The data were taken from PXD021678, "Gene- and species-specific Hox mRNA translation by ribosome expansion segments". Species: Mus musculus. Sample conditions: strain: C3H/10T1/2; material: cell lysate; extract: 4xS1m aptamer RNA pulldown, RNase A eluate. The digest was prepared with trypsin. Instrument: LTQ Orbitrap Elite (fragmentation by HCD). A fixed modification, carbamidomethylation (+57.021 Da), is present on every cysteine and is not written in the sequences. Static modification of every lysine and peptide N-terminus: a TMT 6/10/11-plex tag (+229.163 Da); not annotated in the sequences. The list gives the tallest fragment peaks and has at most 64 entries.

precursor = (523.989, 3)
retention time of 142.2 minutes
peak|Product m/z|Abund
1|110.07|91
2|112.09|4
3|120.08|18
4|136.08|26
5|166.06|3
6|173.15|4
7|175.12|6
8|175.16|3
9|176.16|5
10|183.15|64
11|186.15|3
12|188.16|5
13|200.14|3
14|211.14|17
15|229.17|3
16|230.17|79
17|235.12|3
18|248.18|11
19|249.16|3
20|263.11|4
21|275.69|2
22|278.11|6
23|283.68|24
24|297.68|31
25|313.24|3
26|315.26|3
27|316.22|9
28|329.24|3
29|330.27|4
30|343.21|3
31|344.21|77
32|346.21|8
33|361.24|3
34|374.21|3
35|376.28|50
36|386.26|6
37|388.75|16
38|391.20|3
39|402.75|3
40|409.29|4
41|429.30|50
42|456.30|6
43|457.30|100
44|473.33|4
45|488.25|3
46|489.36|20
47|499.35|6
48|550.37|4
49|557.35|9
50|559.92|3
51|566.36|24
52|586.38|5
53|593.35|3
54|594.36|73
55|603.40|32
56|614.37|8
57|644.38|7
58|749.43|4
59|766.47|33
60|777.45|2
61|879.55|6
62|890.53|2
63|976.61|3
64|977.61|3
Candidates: {"NIHPIYNIK": "99%"}
Modified residues: only the fixed ones; Elemental formula: C68[13C]8H122N16[15N]2O17; Bonds covered: 8 of 8; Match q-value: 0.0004; Protein: KRR1 small subunit processome component homolog (Krr1, Q8BGA5); Precursor neutral mass: 1568.945 Da; Residues the ladder does not order: none
Ion assignments: imm H = 110.07, imm Y = 136.08, internal PI-CO = 183.15, internal PI = 211.14, cleaved tag = 230.17, internal HP = 235.12, internal YN = 278.11, b3²⁺ = 297.68, a1 = 316.22, b1 = 344.21, b4²⁺ = 346.21, internal PIY = 374.21, y1 = 376.28, internal IYN = 391.20, b5²⁺ = 402.75, a2 = 429.30, b2 = 457.30, internal PIYN = 488.25, y2 = 489.36, a3 = 566.36, y3-NH3 = 586.38, b3 = 594.36, y3 = 603.40, y4-NH3 = 749.43, y4 = 766.47, y5 = 879.55, y6 = 976.61, y6 13C = 977.61